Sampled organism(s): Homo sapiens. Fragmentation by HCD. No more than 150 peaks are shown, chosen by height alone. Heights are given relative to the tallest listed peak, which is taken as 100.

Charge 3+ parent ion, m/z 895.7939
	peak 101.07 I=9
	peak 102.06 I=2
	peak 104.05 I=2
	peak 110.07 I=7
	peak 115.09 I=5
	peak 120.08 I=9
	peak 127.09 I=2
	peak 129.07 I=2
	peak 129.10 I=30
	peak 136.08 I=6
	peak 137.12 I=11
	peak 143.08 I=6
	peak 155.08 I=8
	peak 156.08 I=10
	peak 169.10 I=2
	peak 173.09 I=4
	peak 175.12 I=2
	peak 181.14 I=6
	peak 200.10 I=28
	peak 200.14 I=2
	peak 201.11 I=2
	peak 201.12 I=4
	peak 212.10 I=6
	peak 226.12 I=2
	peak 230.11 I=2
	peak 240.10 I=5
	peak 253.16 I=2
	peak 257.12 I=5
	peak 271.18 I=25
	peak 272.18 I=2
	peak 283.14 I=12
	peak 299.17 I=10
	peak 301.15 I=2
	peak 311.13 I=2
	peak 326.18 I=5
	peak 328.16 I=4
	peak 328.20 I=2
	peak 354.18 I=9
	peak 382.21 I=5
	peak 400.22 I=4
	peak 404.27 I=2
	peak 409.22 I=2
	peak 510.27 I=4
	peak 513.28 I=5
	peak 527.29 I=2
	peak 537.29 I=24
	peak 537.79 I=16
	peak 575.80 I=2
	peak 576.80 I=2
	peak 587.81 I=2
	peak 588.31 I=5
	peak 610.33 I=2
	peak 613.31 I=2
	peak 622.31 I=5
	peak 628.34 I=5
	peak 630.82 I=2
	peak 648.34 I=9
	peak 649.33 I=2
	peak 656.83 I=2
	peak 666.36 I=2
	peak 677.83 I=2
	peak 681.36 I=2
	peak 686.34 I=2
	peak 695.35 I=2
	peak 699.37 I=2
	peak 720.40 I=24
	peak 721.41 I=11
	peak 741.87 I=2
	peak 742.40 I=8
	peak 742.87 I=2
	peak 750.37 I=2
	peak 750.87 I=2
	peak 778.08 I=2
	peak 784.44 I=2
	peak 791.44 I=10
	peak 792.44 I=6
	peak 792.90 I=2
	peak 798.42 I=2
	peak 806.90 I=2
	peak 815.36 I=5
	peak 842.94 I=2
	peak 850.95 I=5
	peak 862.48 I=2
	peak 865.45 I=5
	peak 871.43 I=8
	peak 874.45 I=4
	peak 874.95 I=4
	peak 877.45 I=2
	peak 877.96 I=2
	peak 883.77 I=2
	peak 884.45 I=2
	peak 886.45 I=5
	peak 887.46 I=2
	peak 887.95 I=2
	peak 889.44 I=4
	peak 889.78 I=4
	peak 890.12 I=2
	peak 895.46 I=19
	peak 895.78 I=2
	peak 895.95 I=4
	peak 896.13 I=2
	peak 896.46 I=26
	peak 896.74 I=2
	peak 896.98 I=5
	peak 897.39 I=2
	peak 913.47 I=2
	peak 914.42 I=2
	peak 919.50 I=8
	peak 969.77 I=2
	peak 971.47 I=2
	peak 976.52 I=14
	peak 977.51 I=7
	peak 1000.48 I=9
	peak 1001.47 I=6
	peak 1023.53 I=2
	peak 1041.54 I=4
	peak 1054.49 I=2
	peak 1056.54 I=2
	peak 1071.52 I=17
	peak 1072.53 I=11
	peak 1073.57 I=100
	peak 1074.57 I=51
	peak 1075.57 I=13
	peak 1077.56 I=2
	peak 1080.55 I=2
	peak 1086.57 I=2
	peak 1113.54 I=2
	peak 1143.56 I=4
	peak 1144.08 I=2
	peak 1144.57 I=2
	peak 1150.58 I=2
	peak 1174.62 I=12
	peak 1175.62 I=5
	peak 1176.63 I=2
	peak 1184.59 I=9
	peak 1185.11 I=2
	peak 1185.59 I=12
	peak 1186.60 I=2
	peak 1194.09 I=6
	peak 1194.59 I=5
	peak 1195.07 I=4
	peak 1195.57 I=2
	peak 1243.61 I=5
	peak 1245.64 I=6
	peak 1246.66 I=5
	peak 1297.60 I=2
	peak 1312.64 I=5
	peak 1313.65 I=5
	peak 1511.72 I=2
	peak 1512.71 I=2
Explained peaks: 101.07 immonium Q, 102.06 immonium E, 115.09 a2, 120.08 immonium F, 127.09 PG-CO internal, 129.07 AG internal, 143.08 b2, 155.08 PG internal, 169.10 AP internal, 173.09 AT internal, 175.12 y1, 200.10 b3, 200.14 AK internal, 201.11 b3+i, 201.12 VT internal, 212.10 PGG internal, 257.12 QQ internal, 271.18 a4, 272.18 a4+i, 283.14 PGGA internal, 299.17 b4, 301.15 QAT internal, 328.16 AQQ internal, 328.20 KAQ internal, 354.18 PGGAA internal, 382.21 b5-H2O, 400.22 b5, 409.22 y3, 537.29 y11²⁺, 537.79 y11²⁺+i, 587.81 y12²⁺, 656.83 b14²⁺, 720.40 y6, 721.41 y6+i, 742.40 y15-H2O²⁺, 791.44 y7, 792.44 y7+i, 806.90 b17²⁺, 815.36 b9, 850.95 y17²⁺, 862.48 y8, 877.96 y18-NH3²⁺, 914.42 b10, 919.50 y9, 976.52 y10, 1056.54 y11-NH3, 1073.57 y11, 1074.57 y11+i, 1075.57 y11+2i, 1077.56 y22-NH3²⁺, 1113.54 b12, 1143.56 y23²⁺, 1174.62 y12, 1175.62 y12+i, 1176.63 y12+2i, 1184.59 b13, 1185.11 y24-H2O²⁺, 1185.59 y24-NH3²⁺, 1194.09 y24²⁺, 1194.59 y24²⁺+i, 1245.64 y13, 1312.64 b14, 1313.65 b14+i, 1511.72 b16, 1512.71 b16+i
Call: AAGVTDGNEVAKAQQATPGGAAPTIFSR
Confidence: 0.98
PTMs: none
Elemental formula: C114H185N35O40
Mass error: +3.0 ppm
Bond coverage: 20 of 27
From protein: Adenosine 5'-monophosphoramidase HINT2 (HINT2, Q9BX68)
Residues: 31-58
Taxon: Homo sapiens
Residues the ladder does not order: D6-E9, P23-I25, F26-S27